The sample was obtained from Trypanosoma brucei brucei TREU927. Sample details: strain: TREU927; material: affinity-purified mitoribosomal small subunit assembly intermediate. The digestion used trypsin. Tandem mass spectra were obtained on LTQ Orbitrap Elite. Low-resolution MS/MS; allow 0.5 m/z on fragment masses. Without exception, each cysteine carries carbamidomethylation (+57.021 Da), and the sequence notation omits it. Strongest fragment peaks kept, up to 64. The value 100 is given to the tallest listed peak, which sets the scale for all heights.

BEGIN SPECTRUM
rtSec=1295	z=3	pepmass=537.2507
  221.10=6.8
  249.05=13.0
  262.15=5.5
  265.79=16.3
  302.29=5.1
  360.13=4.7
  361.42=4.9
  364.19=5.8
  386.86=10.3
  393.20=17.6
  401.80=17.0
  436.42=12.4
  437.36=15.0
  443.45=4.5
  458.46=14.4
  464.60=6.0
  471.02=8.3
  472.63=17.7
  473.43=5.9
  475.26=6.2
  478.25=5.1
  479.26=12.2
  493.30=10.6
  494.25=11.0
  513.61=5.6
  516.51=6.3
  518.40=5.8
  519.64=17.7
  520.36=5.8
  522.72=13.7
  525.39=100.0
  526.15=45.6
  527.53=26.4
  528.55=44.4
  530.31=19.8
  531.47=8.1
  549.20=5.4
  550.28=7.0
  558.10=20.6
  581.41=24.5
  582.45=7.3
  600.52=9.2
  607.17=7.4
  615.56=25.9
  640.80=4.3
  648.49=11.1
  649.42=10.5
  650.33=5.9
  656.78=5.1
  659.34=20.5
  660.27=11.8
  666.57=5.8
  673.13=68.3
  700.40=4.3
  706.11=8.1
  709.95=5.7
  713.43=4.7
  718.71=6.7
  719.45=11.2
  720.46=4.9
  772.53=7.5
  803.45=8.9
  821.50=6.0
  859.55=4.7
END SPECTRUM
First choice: QHDDAVATLEHMSR
Assignment confidence: 99%
Modifications: none
Formula: C65H104N22O24S
Calculated mass: 1608.7315 Da
Bond coverage: 11 of 13
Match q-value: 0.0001
Protein match: Uncharacterized protein (Tb11.02.3670, Q385I0)
Observed mass: 1608.730 Da
Peak annotations: [(673.13, "y12++"), (615.56, "y11++"), (558.10, "y10++"), (659.34, "y5+"), (530.31, "y4+"), (472.63, "y8++"), (393.20, "y3+"), (265.79, "y4++"), (437.36, "y7++"), (522.72, "y9++"), (249.05, "b2-NH3+ or b4++"), (479.26, "b4-NH3+ or b13+++"), (386.86, "y6++"), (600.52, "b11-H2O++"), (772.53, "y6+"), (550.28, "b5-NH3+"), (364.19, "b3-NH3+"), (262.15, "y2+"), (478.25, "b4-H2O+")]